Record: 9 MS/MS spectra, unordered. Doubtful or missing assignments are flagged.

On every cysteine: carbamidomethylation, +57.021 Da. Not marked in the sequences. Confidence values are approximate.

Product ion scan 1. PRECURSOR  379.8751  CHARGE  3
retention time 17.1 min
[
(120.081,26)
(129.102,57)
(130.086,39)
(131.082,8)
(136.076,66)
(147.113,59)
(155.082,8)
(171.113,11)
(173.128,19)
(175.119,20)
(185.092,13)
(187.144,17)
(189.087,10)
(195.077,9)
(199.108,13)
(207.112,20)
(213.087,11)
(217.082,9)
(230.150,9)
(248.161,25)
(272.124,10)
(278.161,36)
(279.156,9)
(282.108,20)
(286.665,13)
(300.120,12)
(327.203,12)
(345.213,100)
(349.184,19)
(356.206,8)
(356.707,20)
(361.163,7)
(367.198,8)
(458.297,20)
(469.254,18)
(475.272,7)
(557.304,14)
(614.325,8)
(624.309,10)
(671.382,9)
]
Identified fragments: none
Proposed sequence: no confident match

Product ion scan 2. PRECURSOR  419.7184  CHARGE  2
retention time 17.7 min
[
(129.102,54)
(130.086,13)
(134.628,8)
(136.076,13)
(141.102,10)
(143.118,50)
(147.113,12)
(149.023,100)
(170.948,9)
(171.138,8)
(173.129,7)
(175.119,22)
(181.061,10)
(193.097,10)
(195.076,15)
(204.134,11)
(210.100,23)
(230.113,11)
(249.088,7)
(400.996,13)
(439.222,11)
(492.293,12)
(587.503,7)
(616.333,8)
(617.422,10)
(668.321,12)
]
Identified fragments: none
Proposed sequence: unknown

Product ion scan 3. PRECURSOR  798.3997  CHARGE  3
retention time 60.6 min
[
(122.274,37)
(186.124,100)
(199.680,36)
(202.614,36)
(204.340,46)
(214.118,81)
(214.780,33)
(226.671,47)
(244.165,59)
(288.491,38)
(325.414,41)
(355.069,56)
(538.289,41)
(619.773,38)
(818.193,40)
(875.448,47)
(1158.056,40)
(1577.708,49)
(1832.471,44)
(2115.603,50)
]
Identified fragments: 186.124 a_2, 214.118 b_2, 244.165 y_2, 875.448 y_15++
Proposed sequence: NVLSETPAICPPQNTENQRPK (prob. 0.60)

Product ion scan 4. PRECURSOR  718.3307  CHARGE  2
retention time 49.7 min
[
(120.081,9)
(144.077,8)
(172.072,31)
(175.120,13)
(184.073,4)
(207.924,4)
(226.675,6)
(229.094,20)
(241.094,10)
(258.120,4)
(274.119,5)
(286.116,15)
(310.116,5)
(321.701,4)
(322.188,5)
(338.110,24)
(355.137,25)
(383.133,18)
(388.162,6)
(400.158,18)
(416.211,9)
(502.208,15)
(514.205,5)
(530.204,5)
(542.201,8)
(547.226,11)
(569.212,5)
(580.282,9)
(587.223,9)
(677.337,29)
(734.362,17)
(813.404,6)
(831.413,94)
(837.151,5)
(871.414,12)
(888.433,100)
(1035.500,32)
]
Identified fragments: 175.120 y_1, 416.211 y_7++, 677.337 y_5, 734.362 y_6, 831.413 y_7, 871.414 y_8-NH3, 888.433 y_8
Proposed sequence: M[Oxidation]M[Oxidation]RPGPGQNYPR (prob. 0.50)

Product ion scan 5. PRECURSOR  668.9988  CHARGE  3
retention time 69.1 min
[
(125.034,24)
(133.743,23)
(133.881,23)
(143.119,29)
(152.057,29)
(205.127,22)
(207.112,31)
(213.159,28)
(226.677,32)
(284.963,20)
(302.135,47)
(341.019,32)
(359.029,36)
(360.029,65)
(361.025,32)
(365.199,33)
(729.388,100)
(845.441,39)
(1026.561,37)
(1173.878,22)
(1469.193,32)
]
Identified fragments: 365.199 y_6++, 729.388 y_6, 845.441 y_15++
Proposed sequence: EDAPIGPHLQSMPSEQIR (prob. 0.60)

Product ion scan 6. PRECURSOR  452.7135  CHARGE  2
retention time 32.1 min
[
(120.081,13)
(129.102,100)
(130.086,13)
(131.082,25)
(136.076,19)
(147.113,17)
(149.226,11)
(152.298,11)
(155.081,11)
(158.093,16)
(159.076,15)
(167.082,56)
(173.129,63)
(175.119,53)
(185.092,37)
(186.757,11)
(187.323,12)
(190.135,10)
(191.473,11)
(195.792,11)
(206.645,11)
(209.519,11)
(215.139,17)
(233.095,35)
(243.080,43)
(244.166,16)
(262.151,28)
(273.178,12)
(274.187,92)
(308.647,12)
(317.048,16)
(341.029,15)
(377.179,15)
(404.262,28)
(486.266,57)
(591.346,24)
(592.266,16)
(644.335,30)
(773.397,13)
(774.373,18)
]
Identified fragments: none
Proposed sequence: no peptide assigned

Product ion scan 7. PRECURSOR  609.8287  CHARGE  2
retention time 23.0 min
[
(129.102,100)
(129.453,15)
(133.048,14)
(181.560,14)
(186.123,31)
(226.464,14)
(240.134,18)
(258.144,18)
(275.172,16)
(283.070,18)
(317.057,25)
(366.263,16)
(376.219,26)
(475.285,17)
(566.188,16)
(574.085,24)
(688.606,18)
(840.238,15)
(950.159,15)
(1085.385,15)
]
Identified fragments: 129.102 y_1-H2O, 186.123 b_2, 258.144 y_2-NH3, 275.172 y_2, 376.219 y_3, 475.285 y_4
Proposed sequence: GKDCAVIVTQK (prob. 0.90)
PTMs: only the fixed ones
Elemental formula: C51H91N15O17S
Calculated mass: 1217.6438 Da
Precursor error: -0.8 ppm
Taxon: Homo sapiens
Order taken from the database: G1-K2, D3-I7, Q10-K11

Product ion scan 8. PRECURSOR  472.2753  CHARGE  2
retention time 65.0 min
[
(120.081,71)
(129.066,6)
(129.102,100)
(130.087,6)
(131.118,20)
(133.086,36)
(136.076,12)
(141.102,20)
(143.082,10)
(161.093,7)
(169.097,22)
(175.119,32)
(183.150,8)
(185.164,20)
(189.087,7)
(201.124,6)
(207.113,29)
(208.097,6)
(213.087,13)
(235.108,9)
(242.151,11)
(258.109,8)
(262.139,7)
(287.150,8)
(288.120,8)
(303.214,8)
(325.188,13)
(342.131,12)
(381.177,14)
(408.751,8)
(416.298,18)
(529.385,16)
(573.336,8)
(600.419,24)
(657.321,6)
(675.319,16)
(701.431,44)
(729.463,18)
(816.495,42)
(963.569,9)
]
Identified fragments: 175.119 y_1, 303.214 y_2, 416.298 y_3, 701.431 y_5
Proposed sequence: NQERLKR (prob. 0.55)

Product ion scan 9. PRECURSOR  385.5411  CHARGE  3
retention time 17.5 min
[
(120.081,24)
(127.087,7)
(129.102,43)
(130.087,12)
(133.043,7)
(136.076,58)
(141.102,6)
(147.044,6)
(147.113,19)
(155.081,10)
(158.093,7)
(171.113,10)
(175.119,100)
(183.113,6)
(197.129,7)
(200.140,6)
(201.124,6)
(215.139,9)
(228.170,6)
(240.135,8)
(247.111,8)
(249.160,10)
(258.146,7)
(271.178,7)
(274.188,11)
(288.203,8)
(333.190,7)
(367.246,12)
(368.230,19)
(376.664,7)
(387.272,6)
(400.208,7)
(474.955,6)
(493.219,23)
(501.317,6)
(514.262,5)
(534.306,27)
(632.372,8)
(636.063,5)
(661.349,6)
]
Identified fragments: 133.043 imm. C(cam), 158.093 y_1-NH3, 175.119 y_1, 274.188 y_2, 387.272 y_3, 501.317 y_4, 661.349 y_5
Proposed sequence: KLDHCNIVR (prob. 0.95)
PTMs: only the fixed ones
Elemental formula: C48H83N17O14S
Calculated mass: 1153.6026 Da
Precursor error: -1.0 ppm
Order taken from the database: K1-H4

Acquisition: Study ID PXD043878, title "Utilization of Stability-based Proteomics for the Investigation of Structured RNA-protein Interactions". Derived from Homo sapiens. Recorded for this sample: strain: LNCaP; material: nuclear lysate. The digesting enzyme was trypsin. Which instrument and fragmentation? Orbitrap Exploris 480 and HCD.